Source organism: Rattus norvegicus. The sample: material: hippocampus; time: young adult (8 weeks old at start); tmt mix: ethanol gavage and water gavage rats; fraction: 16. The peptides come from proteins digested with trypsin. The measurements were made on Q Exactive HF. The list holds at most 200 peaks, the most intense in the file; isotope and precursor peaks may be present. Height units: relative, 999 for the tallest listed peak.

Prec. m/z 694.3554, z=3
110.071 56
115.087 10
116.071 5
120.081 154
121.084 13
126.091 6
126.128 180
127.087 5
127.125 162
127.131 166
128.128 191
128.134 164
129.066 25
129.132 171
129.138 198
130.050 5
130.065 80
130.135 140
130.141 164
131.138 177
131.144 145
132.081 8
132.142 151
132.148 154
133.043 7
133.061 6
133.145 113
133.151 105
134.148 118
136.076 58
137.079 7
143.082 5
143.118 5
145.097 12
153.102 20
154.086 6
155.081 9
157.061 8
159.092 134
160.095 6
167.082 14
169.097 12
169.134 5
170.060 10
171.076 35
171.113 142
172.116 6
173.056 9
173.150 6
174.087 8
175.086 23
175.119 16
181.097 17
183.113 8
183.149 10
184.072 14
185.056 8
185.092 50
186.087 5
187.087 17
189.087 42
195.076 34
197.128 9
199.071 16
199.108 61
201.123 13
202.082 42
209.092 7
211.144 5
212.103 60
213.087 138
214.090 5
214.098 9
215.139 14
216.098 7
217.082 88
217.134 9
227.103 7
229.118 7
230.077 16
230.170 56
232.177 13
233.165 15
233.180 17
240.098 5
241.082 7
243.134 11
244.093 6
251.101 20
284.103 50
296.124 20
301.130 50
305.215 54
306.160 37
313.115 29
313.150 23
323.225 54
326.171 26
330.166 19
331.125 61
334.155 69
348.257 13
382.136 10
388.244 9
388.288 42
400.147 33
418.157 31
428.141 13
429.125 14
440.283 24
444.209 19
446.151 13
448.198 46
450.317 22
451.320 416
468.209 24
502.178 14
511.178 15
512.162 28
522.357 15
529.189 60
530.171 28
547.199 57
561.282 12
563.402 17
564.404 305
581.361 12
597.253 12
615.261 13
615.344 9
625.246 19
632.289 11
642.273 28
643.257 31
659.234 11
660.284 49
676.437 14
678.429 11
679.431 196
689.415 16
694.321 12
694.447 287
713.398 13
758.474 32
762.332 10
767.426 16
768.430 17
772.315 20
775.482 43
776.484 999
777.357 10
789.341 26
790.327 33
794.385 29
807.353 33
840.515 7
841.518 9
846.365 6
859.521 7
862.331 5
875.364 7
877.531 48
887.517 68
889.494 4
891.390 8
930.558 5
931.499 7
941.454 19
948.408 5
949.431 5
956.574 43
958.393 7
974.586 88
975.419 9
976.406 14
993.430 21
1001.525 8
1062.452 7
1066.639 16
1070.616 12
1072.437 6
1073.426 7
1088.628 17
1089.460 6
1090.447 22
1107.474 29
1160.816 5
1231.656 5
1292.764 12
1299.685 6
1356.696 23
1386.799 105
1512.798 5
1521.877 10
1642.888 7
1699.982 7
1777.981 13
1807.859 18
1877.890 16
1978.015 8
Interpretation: TDNSEIFWNPTPDIK(+304.21)
Certainty: 99%
Mods: a TMTpro tag on K15
Formula: C88[13C]7H142N20[15N]2O30
Monoisotopic mass: 2080.0438 Da
Precursor error: +0.3 ppm
Explained intensity: 76%
Cleavages seen: 13 of 14
Protein match: Oxysterol-binding protein (Osbpl8, A0A0G2JXN8)
Position in protein: 671-685
Neutral mass: 2080.044 Da
Annotation: 120.081 immonium F, 121.084 immonium F+i, 126.128 reporter ion, 127.125 reporter ion, 127.131 reporter ion, 128.128 reporter ion, 128.134 reporter ion, 129.132 reporter ion, 129.138 reporter ion, 130.135 reporter ion, 130.141 reporter ion, 131.138 reporter ion, 131.144 reporter ion, 132.142 reporter ion, 132.148 reporter ion, 133.145 reporter ion, 133.151 reporter ion, 134.148 reporter ion, 159.092 immonium W, 160.095 immonium W+i, 171.113 int PT-28, 172.116 int PT-28+i, 174.087 int NS-28, 181.097 int PT-18, 184.072 int NS-18, 185.092 int PD-28, 189.087 a2, 199.071 b2-18, 199.108 int PT, 201.123 int DI-28, 202.082 int NS, 212.103 int NP, 213.087 int PD, 214.090 int PD+i, 215.139 int EI-28, 217.082 b2, 229.118 int DI, 230.077 int DN, 243.134 int EI, 301.130 int WN, 305.215 cleaved tag, 306.160 int FW-28, 313.115 b3-18, 313.150 int NPT, 326.171 int PDI, 330.166 int SEI, 331.125 b3, 334.155 int FW, 400.147 b4-18, 418.157 b4, 444.209 int NSEI, 446.151 int DNSE, 448.198 int FWN, 451.320 y1, 529.189 b5-18, 530.171 b5-17, 547.199 b5, 561.282 int IFWN, 564.404 y2, 632.289 a6, 642.273 b6-18, 643.257 b6-17, 660.284 b6, 679.431 y3, 758.474 y4-18, 776.484 y4, 789.341 b7-18, 790.327 b7-17, 807.353 b7, 859.521 y5-18, 877.531 y5, 956.574 y6-18, 974.586 y6, 975.419 b8-18, 976.406 b8-17, 993.430 b8, 1070.616 y7-18, 1088.628 y7, 1089.460 b9-18, 1090.447 b9-17, 1107.474 b9